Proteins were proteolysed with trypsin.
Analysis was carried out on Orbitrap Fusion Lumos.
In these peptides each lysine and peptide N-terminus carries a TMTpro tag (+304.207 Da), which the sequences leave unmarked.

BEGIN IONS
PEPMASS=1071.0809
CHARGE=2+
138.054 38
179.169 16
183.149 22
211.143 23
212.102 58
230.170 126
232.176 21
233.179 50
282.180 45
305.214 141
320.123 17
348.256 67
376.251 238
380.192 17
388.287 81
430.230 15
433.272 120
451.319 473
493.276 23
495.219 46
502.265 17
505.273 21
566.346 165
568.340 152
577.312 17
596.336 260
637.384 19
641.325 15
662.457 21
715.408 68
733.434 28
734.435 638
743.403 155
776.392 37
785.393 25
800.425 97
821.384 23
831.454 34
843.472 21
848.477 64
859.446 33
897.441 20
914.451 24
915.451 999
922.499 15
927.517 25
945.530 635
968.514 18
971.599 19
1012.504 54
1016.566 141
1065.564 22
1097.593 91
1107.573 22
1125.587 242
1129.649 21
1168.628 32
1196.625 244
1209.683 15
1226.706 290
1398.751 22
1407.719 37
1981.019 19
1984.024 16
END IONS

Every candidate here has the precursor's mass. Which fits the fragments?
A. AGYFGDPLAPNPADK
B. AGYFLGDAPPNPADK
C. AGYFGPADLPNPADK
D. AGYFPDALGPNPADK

Answer: A
Ion matches (b and y): 20 for A, 13 for B, 15 for C and 13 for D.

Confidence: 99%
Labelled peaks:
  451.319 y1
  566.346 y2
  637.384 y3
  734.435 y4
  848.477 y5
  945.530 y6
  1016.566 y7
  1129.649 y8
  1226.706 y9
  1398.751 y11
  376.251 b1
  433.272 b2
  596.336 b3
  743.403 b4
  800.425 b5
  915.451 b6
  1012.504 b7
  1125.587 b8
  1196.625 b9
  1407.719 b11
  831.454 y5-NH3
  927.517 y6-H2O
  1209.683 y9-NH3
  897.441 b6-H2O
  1107.573 b8-H2O
  348.256 a1
  568.340 a3
  715.408 a4
  1097.593 a8
  1168.628 a9
  183.149 internal PL-CO
  211.143 internal PL
  212.102 internal PN
  282.180 internal PLA
  320.123 internal FGD
  380.192 internal APNP
  493.276 internal PLAPN
  495.219 internal PNPAD
  305.214 whole tag